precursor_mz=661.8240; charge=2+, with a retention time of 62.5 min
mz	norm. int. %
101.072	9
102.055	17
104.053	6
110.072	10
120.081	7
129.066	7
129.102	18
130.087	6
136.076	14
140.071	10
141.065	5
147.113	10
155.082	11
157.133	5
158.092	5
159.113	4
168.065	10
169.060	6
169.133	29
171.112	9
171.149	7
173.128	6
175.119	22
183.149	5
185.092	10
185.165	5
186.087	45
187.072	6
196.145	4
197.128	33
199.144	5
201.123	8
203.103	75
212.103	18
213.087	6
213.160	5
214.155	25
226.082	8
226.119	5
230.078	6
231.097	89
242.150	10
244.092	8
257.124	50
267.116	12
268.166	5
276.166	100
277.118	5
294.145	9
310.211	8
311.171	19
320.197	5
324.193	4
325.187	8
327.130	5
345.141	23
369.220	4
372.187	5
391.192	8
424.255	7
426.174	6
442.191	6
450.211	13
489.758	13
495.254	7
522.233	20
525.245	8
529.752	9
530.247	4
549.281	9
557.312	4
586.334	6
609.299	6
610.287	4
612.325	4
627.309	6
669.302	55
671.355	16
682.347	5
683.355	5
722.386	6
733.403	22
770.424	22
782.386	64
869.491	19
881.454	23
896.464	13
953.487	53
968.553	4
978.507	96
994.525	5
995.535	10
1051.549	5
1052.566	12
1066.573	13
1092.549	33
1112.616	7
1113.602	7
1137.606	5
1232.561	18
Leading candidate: TENPVLFMDTR
Est. probability: 99%
Runners-up: none in contention
Formula: C57H91N15O19S
Mass error: -0.1 ppm
Explained intensity: 53%
Cleavages seen: 9 of 10
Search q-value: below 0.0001
Organism: Myxococcus xanthus
Peaks accounted for: 175.119: y_1, 276.166: y_2, 391.192: y_3, 522.233: y_4, 669.302: y_5, 782.386: y_6, 881.454: y_7, 978.507: y_8, 489.758: y_8++, 1092.549: y_9, 231.097: b_2, 345.141: b_3, 442.191: b_4, 158.092: y_1-NH3, 213.087: b_2-H2O, 327.130: b_3-H2O, 203.103: a_2, 169.133: int(PV-CO), 185.165: int(VL-CO), 197.128: int(PV), 212.103: int(NP), 213.160: int(VL), 226.082: int(EN-H2O), 244.092: int(EN), 310.211: int(PVL), 311.171: int(NPV), 424.255: int(NPVL), 102.055: Imm-E, 104.053: Imm-M, 120.081: Imm-F

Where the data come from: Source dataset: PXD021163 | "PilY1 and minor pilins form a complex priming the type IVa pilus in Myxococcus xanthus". Source species: Myxococcus xanthus DK 1622. Sample conditions: strain: DK1622 derivative. The digest was prepared with trypsin. Spectra were acquired on Q Exactive.